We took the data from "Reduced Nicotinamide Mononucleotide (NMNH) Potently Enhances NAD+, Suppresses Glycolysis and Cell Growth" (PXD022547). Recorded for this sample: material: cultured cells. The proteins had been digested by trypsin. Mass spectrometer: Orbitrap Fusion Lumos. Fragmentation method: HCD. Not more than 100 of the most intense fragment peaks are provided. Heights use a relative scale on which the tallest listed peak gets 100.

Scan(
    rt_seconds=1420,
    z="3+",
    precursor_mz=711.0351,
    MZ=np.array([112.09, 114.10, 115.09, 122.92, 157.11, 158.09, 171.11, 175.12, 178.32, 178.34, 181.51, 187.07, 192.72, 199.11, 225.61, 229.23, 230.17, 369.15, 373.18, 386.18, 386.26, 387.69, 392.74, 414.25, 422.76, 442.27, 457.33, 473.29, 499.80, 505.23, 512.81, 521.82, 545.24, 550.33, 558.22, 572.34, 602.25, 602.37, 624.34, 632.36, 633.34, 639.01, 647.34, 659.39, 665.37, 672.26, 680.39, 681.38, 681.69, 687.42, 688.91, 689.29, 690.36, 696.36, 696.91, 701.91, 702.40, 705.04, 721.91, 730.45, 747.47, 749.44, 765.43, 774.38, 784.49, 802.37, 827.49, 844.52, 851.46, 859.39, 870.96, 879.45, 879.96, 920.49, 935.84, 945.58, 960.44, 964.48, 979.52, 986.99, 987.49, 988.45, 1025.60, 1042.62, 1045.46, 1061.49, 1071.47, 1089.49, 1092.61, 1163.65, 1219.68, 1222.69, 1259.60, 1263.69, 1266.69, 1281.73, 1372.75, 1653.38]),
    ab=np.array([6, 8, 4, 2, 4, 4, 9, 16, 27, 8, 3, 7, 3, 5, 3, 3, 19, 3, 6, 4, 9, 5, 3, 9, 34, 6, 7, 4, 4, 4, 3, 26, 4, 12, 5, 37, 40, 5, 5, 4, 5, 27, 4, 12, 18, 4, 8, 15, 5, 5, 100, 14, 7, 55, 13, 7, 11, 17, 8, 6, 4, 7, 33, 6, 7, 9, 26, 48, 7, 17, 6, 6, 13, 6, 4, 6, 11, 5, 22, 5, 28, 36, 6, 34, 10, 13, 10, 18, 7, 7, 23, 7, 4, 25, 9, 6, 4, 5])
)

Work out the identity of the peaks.
  844.52 y6
  602.25 b6
  572.34 y9(2+)
  1042.62 y8
  422.76 y6(2+)
  765.43 y13(2+)
  639.01 y17(3+)
  521.82 y8(2+)
  827.49 y6-NH3
  230.17 intact tag
  1089.49 b11
  665.37 y11(2+)
  705.04 precursor-H2O(3+)
  859.39 b9
  175.12 y1
  689.29 b7
  879.96 y16(2+)
  1061.49 a11
  1071.47 b11-H2O
  171.11 int(IG)
  802.37 b8
  414.25 y6-NH3(2+)
  721.91 y12(2+)
  851.46 y15(2+)
  187.07 int(GE)
  112.09 R-NH3 immonium
  1025.60 y8-NH3
  373.18 b3
  945.58 y7
  870.96 y16-H2O(2+)
  730.45 y5-NH3
  199.11 int(TP)
  672.26 b7-NH3
  158.09 y1-NH3
  747.47 y5
  545.24 b11(2+)
  386.18 int(DRGG)
  157.11 y1-H2O
  473.29 y7(2+)
  512.81 y8-H2O(2+)

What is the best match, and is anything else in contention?
TDRGGDSIGETPTPGASK[+229.1629]R, firm